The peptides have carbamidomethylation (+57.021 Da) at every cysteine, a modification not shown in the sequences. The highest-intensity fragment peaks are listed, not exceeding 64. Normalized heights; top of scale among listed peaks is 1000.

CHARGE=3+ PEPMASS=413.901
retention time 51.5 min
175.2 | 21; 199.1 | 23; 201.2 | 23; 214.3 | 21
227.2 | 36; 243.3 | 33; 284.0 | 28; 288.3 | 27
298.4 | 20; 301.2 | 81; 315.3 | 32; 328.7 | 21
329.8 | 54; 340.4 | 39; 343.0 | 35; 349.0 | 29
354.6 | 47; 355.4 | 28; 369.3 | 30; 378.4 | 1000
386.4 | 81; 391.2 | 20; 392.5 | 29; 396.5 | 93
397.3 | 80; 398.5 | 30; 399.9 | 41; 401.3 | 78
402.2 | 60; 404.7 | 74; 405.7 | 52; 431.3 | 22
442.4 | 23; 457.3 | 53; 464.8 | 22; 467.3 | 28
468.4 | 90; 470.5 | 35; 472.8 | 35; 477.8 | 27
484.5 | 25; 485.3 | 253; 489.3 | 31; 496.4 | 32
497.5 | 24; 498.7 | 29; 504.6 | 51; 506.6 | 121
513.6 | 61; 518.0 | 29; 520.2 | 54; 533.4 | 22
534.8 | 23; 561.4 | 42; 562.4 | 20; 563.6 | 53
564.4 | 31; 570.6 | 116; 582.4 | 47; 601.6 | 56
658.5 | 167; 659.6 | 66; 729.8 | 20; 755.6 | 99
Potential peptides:
#1 LSNVAPPCILR - confident
PTMs: only the fixed ones; Formula: C54H94N16O15S; Theoretical neutral mass: 1238.6805 Da; Intensity explained: 46%; Backbone bonds with an ion: 8 of 10; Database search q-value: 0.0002; Protein's organism: Mus musculus; Residues whose order the peaks leave open: L1-S2, V4-A5
Assigned peaks:
y6++	378.4
b5	485.3
y5	658.5
y6	755.6
y3	401.3
y5 isotope	659.6
b6	582.4
y4	561.4
b3	315.3
y2	288.3
b2	201.2
y1	175.2
y4 isotope	562.4

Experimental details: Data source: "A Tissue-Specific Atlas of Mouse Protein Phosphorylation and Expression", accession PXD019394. The sample was sourced from Mus musculus. Sample conditions: run type: fraction series; material: brain; extract: whole proteome, in-gel tryptic digest; fraction: 10. Protease: trypsin. Acquisition details: instrument LTQ Orbitrap, fragmentation CID. Fragment masses are of low resolution, good to about 0.5 m/z.